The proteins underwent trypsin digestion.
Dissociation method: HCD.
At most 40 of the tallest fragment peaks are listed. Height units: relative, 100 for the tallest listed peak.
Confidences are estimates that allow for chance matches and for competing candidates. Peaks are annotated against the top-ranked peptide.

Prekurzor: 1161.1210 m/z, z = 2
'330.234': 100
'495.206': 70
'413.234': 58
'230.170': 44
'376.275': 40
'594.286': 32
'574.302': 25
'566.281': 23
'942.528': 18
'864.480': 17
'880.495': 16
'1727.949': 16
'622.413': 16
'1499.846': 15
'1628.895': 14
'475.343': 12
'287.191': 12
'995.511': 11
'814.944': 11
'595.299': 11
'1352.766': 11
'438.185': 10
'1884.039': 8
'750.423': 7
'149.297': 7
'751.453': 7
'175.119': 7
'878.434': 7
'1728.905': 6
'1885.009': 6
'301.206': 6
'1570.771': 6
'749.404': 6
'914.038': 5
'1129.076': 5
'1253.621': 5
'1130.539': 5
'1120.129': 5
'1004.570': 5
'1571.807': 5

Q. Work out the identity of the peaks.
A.
y1 +K(tmt)	376.28
y2 +V	475.34
y3 +F	622.41
y4 +E	751.45
y5 +E	880.50
y6 +D	995.51
y7 +K(tmt)	1352.77
y8 +F	1499.85
y8^2+	750.42
y9 +E	1628.90
y9^2+	814.94
y10 +V	1727.95
y10^2+	864.48
y12 +GV	1884.04
y12^2+	942.53
b1 +(tmt)-G	287.19
b2 +C(triox)	438.19
b3 +G	495.21
b10	1570.77
internal EFK(tmt)D	749.40
whole tag	230.17

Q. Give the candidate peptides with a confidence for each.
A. {"(tmt)-GC(triox)GVVEFK(tmt)DEEFVK(tmt)": "90%"}

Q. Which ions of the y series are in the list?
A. y1, y2, y3, y4, y5, y6, y7, y8, y9, y10 and y12.

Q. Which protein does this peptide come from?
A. Myelin expression factor 2 (MYEF2, Q9P2K5, Homo sapiens), residues 142 to 155 (other genes whose proteins hold it: 1).

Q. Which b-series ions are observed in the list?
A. b1, b2, b3 and b10.